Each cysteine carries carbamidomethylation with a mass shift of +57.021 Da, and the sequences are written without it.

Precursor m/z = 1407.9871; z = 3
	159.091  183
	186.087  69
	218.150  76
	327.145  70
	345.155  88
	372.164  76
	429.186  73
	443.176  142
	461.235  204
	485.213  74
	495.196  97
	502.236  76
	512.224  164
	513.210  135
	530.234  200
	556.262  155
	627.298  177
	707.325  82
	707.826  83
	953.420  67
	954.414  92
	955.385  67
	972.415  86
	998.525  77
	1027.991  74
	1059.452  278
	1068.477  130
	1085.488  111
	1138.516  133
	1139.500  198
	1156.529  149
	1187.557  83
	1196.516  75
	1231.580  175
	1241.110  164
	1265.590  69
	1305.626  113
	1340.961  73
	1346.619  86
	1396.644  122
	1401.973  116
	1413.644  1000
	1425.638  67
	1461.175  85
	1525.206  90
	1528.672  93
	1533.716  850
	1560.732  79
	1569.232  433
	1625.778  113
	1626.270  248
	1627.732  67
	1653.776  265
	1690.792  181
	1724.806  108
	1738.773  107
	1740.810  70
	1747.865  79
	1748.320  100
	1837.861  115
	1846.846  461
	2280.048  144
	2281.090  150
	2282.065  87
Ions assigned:
imm. W: 159.091
b2: 186.087
y2: 218.150
int(WGT-H2O): 327.145
int(WGT): 345.155
b3: 372.164
b4: 429.186
int(PTDE): 443.176
y5: 461.235
a5: 502.236
b5-H2O: 512.224
b5-NH3: 513.210
b5: 530.234
int(PTDEI): 556.262
b6: 627.298
y14++: 707.325
y14++ M+1: 707.826
b9-NH3: 955.385
b9: 972.415
y20++: 1027.991
y11: 1059.452
b10-NH3: 1068.477
b10: 1085.488
b11-H2O: 1138.516
b11-NH3: 1139.500
b11: 1156.529
y12: 1187.557
y24++: 1241.110
y25++: 1305.626
y14-NH3: 1396.644
precursor-H2O+++: 1401.973
y14: 1413.644
y29-NH3++: 1525.206
y15: 1528.672
y29++: 1533.716
y30-NH3++: 1560.732
y30++: 1569.232
y31++: 1625.778
y31++ M+1: 1626.270
y16: 1627.732
y33-H2O++: 1738.773
y17: 1740.810
y35-H2O++: 1837.861
y35++: 1846.846
Call: ANWGTPTDEIAPETEEPVTEGEKIVDPEKPAGEEDAGDAK
Confidence: 90%
Mods: none; Formula: C180H277N45O72; Explained intensity: 78%; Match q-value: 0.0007; Source protein: Plasminogen activator inhibitor 1 RNA-binding protein-like (LOC104217876, A0A1U7VJK4); Protein positions: 182-221

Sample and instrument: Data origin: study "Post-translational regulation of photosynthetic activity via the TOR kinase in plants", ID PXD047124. The specimen is from Nicotiana benthamiana. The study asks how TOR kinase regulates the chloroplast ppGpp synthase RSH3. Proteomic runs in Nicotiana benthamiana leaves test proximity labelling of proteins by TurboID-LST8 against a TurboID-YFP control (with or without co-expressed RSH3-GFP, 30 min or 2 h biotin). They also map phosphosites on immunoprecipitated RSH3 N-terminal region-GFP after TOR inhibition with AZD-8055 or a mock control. Experimental condition: material: leaf; treatment: AZD-8055 (TOR inhibitor); dose: 10 µM. The proteins were cleaved with trypsin. Run on Q Exactive, fragmented with HCD.